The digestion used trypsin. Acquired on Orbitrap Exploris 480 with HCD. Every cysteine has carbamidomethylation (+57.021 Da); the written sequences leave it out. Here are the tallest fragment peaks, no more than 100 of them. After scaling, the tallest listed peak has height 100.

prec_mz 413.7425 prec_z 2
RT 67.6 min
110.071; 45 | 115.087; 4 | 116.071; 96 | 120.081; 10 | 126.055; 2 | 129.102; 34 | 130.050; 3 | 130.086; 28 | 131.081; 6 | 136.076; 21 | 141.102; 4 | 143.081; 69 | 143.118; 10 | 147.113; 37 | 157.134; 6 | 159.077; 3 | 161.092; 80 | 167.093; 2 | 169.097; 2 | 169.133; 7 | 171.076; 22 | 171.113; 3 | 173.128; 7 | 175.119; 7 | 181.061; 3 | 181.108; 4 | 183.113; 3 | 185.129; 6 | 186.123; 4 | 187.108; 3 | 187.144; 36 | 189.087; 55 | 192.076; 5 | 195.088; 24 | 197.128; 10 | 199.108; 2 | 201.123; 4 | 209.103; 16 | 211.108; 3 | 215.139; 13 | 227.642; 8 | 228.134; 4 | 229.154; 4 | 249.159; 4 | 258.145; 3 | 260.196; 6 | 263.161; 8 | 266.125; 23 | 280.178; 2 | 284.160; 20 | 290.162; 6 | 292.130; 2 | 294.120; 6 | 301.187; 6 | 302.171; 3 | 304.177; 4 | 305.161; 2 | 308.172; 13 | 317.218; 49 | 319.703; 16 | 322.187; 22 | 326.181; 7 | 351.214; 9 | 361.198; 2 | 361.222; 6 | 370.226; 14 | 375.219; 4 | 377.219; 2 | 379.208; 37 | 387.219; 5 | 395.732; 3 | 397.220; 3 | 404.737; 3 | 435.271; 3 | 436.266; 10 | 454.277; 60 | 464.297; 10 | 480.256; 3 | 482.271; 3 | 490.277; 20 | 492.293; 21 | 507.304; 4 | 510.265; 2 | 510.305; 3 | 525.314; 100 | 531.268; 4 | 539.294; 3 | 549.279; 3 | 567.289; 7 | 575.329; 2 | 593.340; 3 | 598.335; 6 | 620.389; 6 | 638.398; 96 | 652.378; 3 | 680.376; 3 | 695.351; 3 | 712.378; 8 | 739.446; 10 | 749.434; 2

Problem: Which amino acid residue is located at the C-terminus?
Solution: Lysine (K).

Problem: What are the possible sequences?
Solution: STLAHGLK
ID confidence: almost certain, 99%

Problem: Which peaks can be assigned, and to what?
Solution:
110.071: immonium H
129.102: y1-18
130.086: y1-17
143.118: GL-28 internal
147.113: y1
157.134: LA-28 internal
161.092: a2
167.093: HG-28 internal
171.076: b2-18
171.113: GL internal
181.108: AH-28 internal
185.129: LA internal
187.144: TL-28 internal
189.087: b2
195.088: HG internal
197.128: TL-18 internal
209.103: AH internal
215.139: TL internal
227.642: y4^2
260.196: y2
263.161: y5^2
266.125: AHG internal
284.160: b3-18
302.171: b3
308.172: HGL internal
317.218: y3
319.703: y6^2
322.187: LAH internal
361.222: y7-18^2
370.226: y7^2
379.208: LAHG internal
404.737: parent-18^2
436.266: y4-18
454.277: y4
482.271: a5
510.265: b5
525.314: y5
539.294: a6
549.279: b6-18
567.289: b6
638.398: y6
652.378: a7
680.376: b7
739.446: y7

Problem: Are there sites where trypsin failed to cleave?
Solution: Missed sites: 0.